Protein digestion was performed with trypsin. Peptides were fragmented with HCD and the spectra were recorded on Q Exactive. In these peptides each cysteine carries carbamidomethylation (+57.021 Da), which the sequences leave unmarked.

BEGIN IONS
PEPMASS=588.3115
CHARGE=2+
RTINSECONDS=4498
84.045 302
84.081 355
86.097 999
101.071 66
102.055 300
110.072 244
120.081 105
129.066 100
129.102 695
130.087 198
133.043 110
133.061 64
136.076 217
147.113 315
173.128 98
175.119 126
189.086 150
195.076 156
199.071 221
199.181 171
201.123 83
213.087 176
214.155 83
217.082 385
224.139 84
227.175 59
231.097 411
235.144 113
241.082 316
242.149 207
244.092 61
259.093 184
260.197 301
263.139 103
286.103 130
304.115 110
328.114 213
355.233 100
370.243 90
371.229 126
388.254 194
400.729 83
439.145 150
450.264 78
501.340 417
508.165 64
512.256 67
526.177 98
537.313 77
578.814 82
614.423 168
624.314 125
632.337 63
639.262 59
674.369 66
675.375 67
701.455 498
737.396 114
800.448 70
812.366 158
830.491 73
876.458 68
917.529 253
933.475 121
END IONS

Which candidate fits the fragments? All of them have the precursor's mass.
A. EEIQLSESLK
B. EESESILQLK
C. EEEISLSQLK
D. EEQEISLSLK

Candidate B: EESESILQLK. Match counts for b and y ions: 4 for A, 9 for B, 5 for C and 4 for D.

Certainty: secure
Peak assignments: y1 +K (147.113), y2 +L (260.197), y3 +Q (388.254), y4 +L (501.340), y5 +I (614.423), y6 +S (701.455), y7 +E (830.491), y8 +S (917.529), b2 +EE (259.093), y1-H2O (129.102), y1-NH3 (130.087), y3-H2O (370.243), y3-NH3 (371.229), y8-H2O²⁺ (450.264), b2-H2O (241.082), b3-H2O (328.114), a1 (102.055), a2 (231.097), internal-SI-CO (173.128), internal-ES-CO (189.086), internal-ES-H2O (199.071), internal-IL-CO (199.181), internal-SI (201.123), internal-LQ-CO (214.155), internal-ES (217.082), internal-IL (227.175), internal-LQ (242.149), internal-SES-H2O (286.103), internal-SES (304.115), internal-ILQ (355.233), imm(E-H2O) (84.045), imm(K-NH3) (84.081), imm(L/I) (86.097), imm(Q) (101.071)